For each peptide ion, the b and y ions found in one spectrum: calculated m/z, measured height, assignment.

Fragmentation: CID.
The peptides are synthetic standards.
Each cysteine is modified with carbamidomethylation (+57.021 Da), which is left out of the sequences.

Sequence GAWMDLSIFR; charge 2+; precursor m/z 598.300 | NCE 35
175.119 2 y1
315.145 21 b3
318.197 2 y5²⁺
322.187 30 y2
435.271 26 y3
446.186 12 b4
522.303 46 y4
534.271 100 y8²⁺
561.213 12 b5
569.789 2 y9²⁺
635.388 20 y5
674.297 33 b6
750.414 61 y6
761.329 19 b7
874.413 11 b8
881.455 43 y7
1021.481 7 b9
1067.534 3 y8

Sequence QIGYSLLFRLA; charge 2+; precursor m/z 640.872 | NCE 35
203.139 8 y2
242.150 2 b2
299.171 4 b3
359.240 25 y3
462.235 12 b4
491.790 2 y8²⁺
506.309 52 y4
520.300 3 y9²⁺
539.806 100 b9²⁺
549.267 9 b5
576.842 12 y10²⁺
596.348 61 b10²⁺
619.393 43 y5
662.351 9 b6
732.477 17 y6
775.435 19 b7
819.509 34 y7
922.503 14 b8
982.572 9 y8
1039.594 20 y9
1078.604 38 b9

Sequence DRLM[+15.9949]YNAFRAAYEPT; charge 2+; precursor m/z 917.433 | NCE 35
592.287 4 b9²⁺
663.325 2 b11²⁺
744.856 9 b12²⁺
807.400 4 y7
809.361 60 b6
857.904 4 b14²⁺
859.920 100 y14²⁺
880.398 2 b7
954.468 3 y8
1025.505 7 y9
1027.467 2 b8
1139.548 4 y10
1302.611 4 y11
1562.731 2 y13

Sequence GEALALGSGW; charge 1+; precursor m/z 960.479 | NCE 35
349.151 3 y3
371.193 8 b4
406.172 6 y4
442.230 22 b5
519.256 95 y5
555.314 100 b6
590.293 60 y6
612.335 44 b7
699.367 82 b8
703.377 20 y7
756.389 88 b9
774.414 20 y8

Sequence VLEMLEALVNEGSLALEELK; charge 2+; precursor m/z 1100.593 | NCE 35
342.202 1 b3
389.239 5 y3
473.243 2 b4
518.282 20 y4
544.795 3 y10²⁺
586.327 5 b5
601.817 2 y11²⁺
631.366 28 y5
651.351 2 y12²⁺
702.403 30 y6
707.893 12 y13²⁺
715.370 4 b6
743.412 3 y14²⁺
786.407 22 b7
807.933 3 y15²⁺
815.487 17 y7
864.475 2 y16²⁺
899.491 39 b8
902.519 24 y8
929.995 4 y17²⁺
959.541 47 y9
994.516 7 y18²⁺
998.559 53 b9
1051.058 1 y19²⁺
1088.583 23 y10
1112.602 3 b10
1202.626 100 y11
1241.645 34 b11
1298.666 11 b12
1301.695 47 y12
1385.698 7 b13
1414.779 18 y13
1485.816 15 y14
1498.782 11 b14
1569.819 19 b15
1614.859 4 y15
1682.903 15 b16
1811.946 10 b17
1940.989 5 b18

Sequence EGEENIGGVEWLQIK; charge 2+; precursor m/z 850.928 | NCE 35
260.197 2 y2
388.255 6 y3
445.157 1 b4
501.340 10 y4
559.199 1 b5
628.854 1 y11²⁺
672.284 13 b6
687.419 15 y5
693.375 2 y12²⁺
729.305 4 b7
757.896 1 y13²⁺
786.326 2 b8
816.461 30 y6
885.395 8 b9
915.530 6 y7
972.551 20 y8
1014.437 3 b10
1029.573 100 y9
1142.657 13 y10
1200.517 5 b11
1256.700 9 y11
1313.601 5 b12
1385.742 3 y12
1441.659 5 b13
1554.743 5 b14

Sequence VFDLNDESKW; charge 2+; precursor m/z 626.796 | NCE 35
205.097 17 y1
247.144 21 b2
333.192 10 y2
362.171 31 b3
420.224 15 y3
446.214 1 y7²⁺
475.255 9 b4
503.727 1 y8²⁺
524.751 2 b9²⁺
549.267 10 y4
577.262 10 y9²⁺
589.298 8 b5
664.294 19 y5
704.325 8 b6
778.337 42 y6
833.368 11 b7
891.421 22 y7
920.400 11 b8
1006.448 100 y8
1048.495 64 b9
1153.516 8 y9

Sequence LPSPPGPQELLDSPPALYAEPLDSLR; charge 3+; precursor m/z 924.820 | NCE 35
288.203 2 y2
298.176 4 b3
350.703 2 y6²⁺
375.235 4 y3
395.229 1 b4
490.262 3 y4
492.282 2 b5
532.275 3 y9²⁺
549.303 2 b6
588.817 3 y10²⁺
603.346 2 y5
672.862 3 y12²⁺
700.399 100 y6
721.388 93 y13²⁺
764.904 13 y14²⁺
774.414 2 b8
822.417 7 y15²⁺
829.441 67 y7
878.959 4 y16²⁺
900.479 53 y8
903.457 10 b9
1000.023 2 y18²⁺
1016.541 18 b10
1063.542 69 y9
1064.052 38 y19²⁺
1112.578 3 y20²⁺
1129.625 21 b11
1176.626 14 y10
1238.142 3 y23²⁺
1244.652 30 b12
1247.663 3 y11
1281.658 2 y24²⁺
1331.684 47 b13
1344.716 11 y12
1428.737 1 b14
1441.769 5 y13
1596.827 4 b16
1709.911 3 b17

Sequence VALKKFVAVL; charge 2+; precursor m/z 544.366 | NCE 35
171.113 15 b2
231.170 9 y2
270.697 3 b5²⁺
284.197 6 b3
302.207 3 y3
344.231 3 b6²⁺
393.765 26 b7²⁺
401.276 4 y4
402.771 2 y7²⁺
412.292 4 b4
429.284 22 b8²⁺
459.313 29 y8²⁺
478.818 100 b9²⁺
494.831 34 y9²⁺
676.439 14 y6
687.455 18 b6
786.524 98 b7
804.534 12 y7
857.561 53 b8
917.618 10 y8
956.629 10 b9
988.655 1 y9